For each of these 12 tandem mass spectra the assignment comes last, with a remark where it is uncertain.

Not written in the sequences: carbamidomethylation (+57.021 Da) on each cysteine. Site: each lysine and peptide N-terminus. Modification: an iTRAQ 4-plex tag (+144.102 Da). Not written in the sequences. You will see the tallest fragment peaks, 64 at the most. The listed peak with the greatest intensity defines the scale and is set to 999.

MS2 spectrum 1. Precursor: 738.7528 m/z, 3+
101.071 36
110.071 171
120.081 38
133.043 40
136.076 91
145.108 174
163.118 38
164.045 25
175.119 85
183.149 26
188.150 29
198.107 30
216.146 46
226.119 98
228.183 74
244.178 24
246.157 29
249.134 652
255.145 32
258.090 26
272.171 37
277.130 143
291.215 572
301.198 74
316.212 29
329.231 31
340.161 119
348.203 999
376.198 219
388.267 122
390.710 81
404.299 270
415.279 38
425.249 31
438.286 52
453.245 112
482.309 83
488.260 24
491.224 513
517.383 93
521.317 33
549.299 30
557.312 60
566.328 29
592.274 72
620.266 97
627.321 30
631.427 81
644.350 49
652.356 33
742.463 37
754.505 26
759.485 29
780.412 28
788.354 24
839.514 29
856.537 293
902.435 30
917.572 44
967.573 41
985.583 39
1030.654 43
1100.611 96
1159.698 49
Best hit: RDIDVVRDPVEEELLK as its M+1 isotope - 75%
Identified fragments:
145.108	whole tag
291.215	y_1
404.299	y_2
517.383	y_3
557.312	b_8++
627.321	b_4-NH3
644.350	b_4

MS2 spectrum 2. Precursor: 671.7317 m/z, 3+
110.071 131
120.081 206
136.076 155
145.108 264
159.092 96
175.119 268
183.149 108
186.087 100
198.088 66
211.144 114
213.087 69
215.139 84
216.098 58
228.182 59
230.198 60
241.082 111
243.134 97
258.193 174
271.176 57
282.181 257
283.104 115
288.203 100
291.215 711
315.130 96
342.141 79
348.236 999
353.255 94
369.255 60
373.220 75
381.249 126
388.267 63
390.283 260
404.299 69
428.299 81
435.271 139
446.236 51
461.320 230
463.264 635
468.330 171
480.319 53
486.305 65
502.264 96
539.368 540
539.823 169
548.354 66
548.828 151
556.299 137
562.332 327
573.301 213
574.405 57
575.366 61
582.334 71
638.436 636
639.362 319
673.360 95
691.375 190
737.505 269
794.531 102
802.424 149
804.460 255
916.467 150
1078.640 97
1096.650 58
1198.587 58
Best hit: LPLAVVGSNTIIEVN[Deamidated]GK - 99%
Mods: deamidation on N15
Identified fragments:
145.108	whole tag
183.149	internal-PL-CO
198.088	internal-NT-H2O
211.144	internal-PL
215.139	internal-TI
216.098	internal-NT
230.198	a_1
243.134	internal-IE
258.193	b_1
282.181	internal-PLA
291.215	y_1
348.236	y_2
381.249	internal-PLAV
446.236	y_3-NH3
463.264	y_3
468.330	b_3
480.319	internal-PLAVV
539.368	b_4
562.332	y_4
638.436	b_5
673.360	y_5-H2O
691.375	y_5
737.505	b_6
794.531	b_7
804.460	y_6
1078.640	b_10-H2O
1096.650	b_10

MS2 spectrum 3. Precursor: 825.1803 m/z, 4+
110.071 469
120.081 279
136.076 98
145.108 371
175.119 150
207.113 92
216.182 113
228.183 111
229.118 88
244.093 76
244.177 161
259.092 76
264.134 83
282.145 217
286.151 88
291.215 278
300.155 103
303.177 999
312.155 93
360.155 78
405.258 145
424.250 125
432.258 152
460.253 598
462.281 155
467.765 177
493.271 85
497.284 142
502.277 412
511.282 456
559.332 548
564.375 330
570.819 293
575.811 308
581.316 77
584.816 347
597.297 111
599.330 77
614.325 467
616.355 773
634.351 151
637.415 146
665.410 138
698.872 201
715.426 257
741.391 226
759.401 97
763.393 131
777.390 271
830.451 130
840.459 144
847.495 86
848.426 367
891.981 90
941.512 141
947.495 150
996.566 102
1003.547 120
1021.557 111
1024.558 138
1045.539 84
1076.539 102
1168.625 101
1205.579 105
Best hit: VSEPTTVPFDVRPGGVVHSFSQDVGPGNK - 90%
Mods: only the fixed ones
Identified fragments:
110.071	imm H
120.081	imm F
145.108	whole tag
216.182	a_1
244.177	b_1
282.145	internal-PTT-H2O
291.215	y_1
300.155	internal-PTT
360.155	internal-PFD
405.258	y_2
432.258	a_3
460.253	b_3
462.281	y_3
559.332	y_4
599.330	y_5-NH3
616.355	y_5
715.426	y_6
741.391	b_6-H2O
759.401	b_6
830.451	y_7
840.459	b_7-H2O
891.981	b_16++
941.512	b_17++
1045.539	y_9

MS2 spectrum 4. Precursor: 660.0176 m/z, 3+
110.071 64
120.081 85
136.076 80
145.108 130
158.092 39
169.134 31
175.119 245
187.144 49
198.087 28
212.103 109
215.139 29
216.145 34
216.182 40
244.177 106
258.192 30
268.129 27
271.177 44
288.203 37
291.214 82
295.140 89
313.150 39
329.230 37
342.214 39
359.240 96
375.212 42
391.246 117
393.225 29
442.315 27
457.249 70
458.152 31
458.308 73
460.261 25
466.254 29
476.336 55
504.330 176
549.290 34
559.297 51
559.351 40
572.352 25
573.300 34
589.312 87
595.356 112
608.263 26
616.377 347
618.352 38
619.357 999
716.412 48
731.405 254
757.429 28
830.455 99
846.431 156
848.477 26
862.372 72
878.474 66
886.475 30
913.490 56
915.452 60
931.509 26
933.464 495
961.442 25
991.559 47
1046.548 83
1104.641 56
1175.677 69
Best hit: VFLDPNTLSDDGTVALR as its M+1 isotope - 99%
Mods: only the fixed ones
Identified fragments:
120.081	imm F
145.108	whole tag
158.092	y_1-NH3
175.119	y_1
187.144	internal-TL-CO
212.103	internal-PN
215.139	internal-TL
216.182	a_1
244.177	b_1
271.177	y_2-NH3
288.203	y_2
295.140	internal-PNT-H2O
313.150	internal-PNT
342.214	y_3-NH3
359.240	y_3
391.246	b_2
458.308	y_4
476.336	a_3
504.330	b_3
559.351	y_5
616.377	y_6
619.357	b_4
716.412	b_5
731.405	y_7
830.455	b_6
846.431	y_8
913.490	b_7-H2O
915.452	y_9-H2O
931.509	b_7
933.464	y_9
1046.548	y_10

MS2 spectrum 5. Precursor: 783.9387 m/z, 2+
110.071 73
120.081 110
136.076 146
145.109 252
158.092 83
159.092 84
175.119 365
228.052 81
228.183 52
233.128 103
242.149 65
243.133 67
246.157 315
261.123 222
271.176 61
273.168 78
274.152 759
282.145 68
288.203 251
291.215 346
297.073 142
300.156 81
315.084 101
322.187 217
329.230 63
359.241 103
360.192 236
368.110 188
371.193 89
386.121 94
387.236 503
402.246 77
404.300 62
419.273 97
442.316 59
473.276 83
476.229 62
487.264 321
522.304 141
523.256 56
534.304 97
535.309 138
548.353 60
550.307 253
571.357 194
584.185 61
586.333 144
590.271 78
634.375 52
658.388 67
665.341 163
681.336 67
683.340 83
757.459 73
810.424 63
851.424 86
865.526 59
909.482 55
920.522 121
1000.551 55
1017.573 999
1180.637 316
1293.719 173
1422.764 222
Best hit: EIYPYVIQELR - 99%
Mods: only the fixed ones
Identified fragments:
136.076	imm Y
145.109	whole tag
158.092	y_1-NH3
175.119	y_1
233.128	internal-YP-CO
242.149	internal-IQ
243.133	internal-EL
246.157	a_1
261.123	internal-YP
271.176	y_2-NH3
274.152	b_1
288.203	y_2
359.241	a_2
360.192	internal-PYV
371.193	internal-IQE
387.236	b_2
473.276	internal-PYVI
522.304	a_3
523.256	internal-YPYV
658.388	y_5
757.459	y_6
909.482	b_6
920.522	y_7
1000.551	y_8-NH3
1017.573	y_8
1180.637	y_9
1293.719	y_10

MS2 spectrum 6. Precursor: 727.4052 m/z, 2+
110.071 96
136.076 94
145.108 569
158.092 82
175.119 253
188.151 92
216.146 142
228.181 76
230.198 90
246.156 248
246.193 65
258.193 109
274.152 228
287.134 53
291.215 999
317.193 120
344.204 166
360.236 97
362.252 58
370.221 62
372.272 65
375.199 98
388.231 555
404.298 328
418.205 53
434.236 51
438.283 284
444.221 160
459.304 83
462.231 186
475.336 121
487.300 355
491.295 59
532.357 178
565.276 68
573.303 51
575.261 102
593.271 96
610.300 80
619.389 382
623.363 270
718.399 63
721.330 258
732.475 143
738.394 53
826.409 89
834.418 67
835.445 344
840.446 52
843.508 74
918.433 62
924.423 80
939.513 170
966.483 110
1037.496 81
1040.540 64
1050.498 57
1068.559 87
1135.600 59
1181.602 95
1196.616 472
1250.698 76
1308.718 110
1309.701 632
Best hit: ETSMQISGALK as its M+1 isotope - 99%
Mods: only the fixed ones
Identified fragments:
145.108	whole tag
246.156	a_1
274.152	b_1
291.215	y_1
375.199	b_2
404.298	y_2
434.236	a_3
444.221	b_3-H2O
462.231	b_3
475.336	y_3
532.357	y_4
565.276	a_4
575.261	b_4-H2O
593.271	b_4
619.389	y_5
721.330	b_5
732.475	y_6
834.418	b_6
843.508	y_7-NH3

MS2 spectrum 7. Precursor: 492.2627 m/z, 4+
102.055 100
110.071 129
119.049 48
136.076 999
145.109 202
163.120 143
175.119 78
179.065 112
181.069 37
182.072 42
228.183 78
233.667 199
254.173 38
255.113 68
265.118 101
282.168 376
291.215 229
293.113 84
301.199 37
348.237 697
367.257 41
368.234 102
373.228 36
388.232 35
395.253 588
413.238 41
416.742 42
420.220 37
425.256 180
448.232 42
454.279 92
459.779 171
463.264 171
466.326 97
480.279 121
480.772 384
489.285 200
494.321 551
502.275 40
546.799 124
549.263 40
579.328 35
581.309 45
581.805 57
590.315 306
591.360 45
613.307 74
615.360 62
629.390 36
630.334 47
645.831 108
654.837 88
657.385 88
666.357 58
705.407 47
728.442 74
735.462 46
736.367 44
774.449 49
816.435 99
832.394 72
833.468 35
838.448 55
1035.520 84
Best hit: HLVYESDQNKDGK as its M+1 isotope - 90%
Mods: only the fixed ones
Identified fragments:
102.055	imm E
110.071	imm H
136.076	imm Y
145.109	whole tag
254.173	a_1
265.118	internal-YE-CO
282.168	b_1
291.215	y_1
293.113	internal-YE
348.237	y_2
367.257	a_2
368.234	y_4++
388.232	internal-KD
395.253	b_2
416.742	y_5-NH3++
425.256	y_5++
463.264	y_3
466.326	a_3
480.279	y_6-H2O++
480.772	y_6-NH3++
489.285	y_6++
494.321	b_3
502.275	internal-NKD
546.799	y_7++
581.309	y_8-H2O++
581.805	y_8-NH3++
590.315	y_8++
629.390	a_4
630.334	internal-DQNK
645.831	y_9-H2O++
654.837	y_9++
657.385	b_4
735.462	y_4
736.367	y_10++

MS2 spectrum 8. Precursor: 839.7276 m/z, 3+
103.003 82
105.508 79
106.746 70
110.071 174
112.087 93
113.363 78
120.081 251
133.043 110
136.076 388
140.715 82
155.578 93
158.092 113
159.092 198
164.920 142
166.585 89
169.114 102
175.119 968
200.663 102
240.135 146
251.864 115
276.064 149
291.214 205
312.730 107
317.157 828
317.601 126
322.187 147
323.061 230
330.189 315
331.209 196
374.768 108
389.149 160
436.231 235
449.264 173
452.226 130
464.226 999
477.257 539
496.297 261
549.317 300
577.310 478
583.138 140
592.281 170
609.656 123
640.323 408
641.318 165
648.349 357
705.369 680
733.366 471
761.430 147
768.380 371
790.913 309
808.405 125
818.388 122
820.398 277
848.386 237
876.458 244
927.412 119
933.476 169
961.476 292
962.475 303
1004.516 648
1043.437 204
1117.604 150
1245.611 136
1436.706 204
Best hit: GQFYQCDLDGNLLDSWEGVR as its M+1 isotope - 99%
Mods: only the fixed ones
Identified fragments:
112.087	imm R-NH3
120.081	imm F
133.043	imm C(cam)
136.076	imm Y
158.092	y_1-NH3
159.092	imm W
175.119	y_1
330.189	b_2
331.209	y_3
389.149	internal-CDL
449.264	a_3
477.257	b_3
640.323	b_4
733.366	y_6
768.380	b_5
848.386	y_7
961.476	y_8
962.475	y_8 isotope
1043.437	b_7
1245.611	y_11

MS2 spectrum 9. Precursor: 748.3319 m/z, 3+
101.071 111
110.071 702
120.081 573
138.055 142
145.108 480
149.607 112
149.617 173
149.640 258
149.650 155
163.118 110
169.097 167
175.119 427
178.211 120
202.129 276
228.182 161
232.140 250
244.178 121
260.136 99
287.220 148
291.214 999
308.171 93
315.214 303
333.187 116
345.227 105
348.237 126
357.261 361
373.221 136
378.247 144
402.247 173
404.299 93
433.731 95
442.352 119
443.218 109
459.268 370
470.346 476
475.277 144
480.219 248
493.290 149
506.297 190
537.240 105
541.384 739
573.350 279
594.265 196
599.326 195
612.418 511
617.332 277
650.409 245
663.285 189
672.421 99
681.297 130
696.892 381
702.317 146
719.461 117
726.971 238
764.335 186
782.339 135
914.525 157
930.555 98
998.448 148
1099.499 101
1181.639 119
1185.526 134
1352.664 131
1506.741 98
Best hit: YGDGGSTFQSTTGHCVHMR as its M+1 isotope - 90% / YGDGGSTFQ[Deamidated]STTGHCVHMR - 10%
Deamidation and a 13C precursor both add about 1 Da.
Mods: only the fixed ones
Identified fragments (top candidate):
101.071	imm Q
110.071	imm H
120.081	imm F
145.108	whole tag
175.119	y_1
308.171	b_1
443.218	y_3
480.219	b_3
537.240	b_4
594.265	b_5
663.285	b_6-H2O
681.297	b_6
702.317	y_5
764.335	b_7-H2O
782.339	b_7
1185.526	y_10

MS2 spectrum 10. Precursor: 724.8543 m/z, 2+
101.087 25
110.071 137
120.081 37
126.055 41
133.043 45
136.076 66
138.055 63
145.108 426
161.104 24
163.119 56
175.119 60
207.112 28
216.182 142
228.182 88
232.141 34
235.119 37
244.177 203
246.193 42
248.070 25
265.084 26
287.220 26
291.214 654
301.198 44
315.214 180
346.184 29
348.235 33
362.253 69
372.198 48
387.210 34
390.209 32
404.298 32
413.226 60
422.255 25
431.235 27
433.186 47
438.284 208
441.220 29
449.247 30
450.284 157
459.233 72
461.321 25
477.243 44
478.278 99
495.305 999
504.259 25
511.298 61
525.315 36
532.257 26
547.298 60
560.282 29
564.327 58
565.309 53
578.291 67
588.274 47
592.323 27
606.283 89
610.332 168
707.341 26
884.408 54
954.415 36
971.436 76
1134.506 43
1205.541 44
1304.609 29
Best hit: VAYSCNN[Deamidated]GFK - 99%
Mods: deamidation on N7
Identified fragments:
120.081	imm F
133.043	imm C(cam)
136.076	imm Y
145.108	whole tag
216.182	a_1
244.177	b_1
248.070	internal-SC
287.220	a_2
291.214	y_1
315.214	b_2
438.284	y_2
450.284	a_3
478.278	b_3
495.305	y_3
547.298	b_4-H2O
565.309	b_4
592.323	y_4-H2O
610.332	y_4
707.341	b_5-H2O
884.408	y_6
954.415	b_7
971.436	y_7
1134.506	y_8
1205.541	y_9

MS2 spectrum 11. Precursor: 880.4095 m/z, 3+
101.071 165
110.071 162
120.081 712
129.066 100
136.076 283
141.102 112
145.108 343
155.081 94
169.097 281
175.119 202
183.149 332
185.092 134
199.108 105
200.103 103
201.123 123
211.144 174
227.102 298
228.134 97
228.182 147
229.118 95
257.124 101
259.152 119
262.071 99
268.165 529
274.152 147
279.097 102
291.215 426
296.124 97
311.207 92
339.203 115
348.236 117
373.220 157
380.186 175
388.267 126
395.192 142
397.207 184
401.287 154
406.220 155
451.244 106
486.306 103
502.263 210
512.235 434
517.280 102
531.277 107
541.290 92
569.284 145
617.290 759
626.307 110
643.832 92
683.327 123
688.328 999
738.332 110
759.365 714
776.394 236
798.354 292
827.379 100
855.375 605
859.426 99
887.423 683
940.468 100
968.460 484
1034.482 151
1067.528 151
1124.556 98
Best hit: EVEDAAQFATTDPEPAVEDIANY - 90%
Mods: only the fixed ones
Identified fragments:
101.071	imm Q
120.081	imm F
136.076	imm Y
145.108	whole tag
268.165	internal-PAV
274.152	b_1
279.097	y_2-NH3
296.124	y_2
373.220	b_2
395.192	internal-PEPA
397.207	internal-EPAV
502.263	b_3
512.235	internal-PAVED
617.290	b_4
688.328	b_5
759.365	b_6
859.426	a_7
887.423	b_7
1034.482	b_8

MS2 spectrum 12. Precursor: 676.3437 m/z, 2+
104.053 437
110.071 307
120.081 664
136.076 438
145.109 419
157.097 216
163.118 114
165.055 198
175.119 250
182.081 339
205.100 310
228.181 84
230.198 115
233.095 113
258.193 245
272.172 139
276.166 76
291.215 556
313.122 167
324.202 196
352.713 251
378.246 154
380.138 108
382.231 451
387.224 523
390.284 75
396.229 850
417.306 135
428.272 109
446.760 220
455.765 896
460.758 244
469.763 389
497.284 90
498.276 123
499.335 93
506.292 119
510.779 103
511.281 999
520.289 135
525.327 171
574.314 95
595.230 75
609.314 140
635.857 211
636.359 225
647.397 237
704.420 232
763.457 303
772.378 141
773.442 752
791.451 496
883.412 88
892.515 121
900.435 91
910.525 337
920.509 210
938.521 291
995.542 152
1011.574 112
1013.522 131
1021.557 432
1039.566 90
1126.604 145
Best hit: KTEGSFTMY - 99%
Mods: only the fixed ones
Identified fragments:
104.053	imm M
120.081	imm F
136.076	imm Y
145.109	whole tag
182.081	y_1
205.100	internal-TM-CO
233.095	internal-TM
313.122	y_2
352.713	b_4++
387.224	b_5-H2O++
396.229	b_5++
417.306	b_1
460.758	b_6-H2O++
469.763	b_6++
511.281	b_7-H2O++
520.289	b_7++
647.397	b_3
704.420	b_4
763.457	a_5
773.442	b_5-H2O
791.451	b_5
910.525	a_6
920.509	b_6-H2O
938.521	b_6
1011.574	a_7
1021.557	b_7-H2O
1039.566	b_7

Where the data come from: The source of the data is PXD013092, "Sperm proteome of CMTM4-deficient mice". The sample is from Mus musculus. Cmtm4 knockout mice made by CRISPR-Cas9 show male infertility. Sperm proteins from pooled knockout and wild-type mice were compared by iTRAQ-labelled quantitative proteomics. Sample conditions: material: sperm; itraq mix: Cmtm4 knockout and wild type. The enzyme used for digestion was trypsin. Instrument: Q Exactive.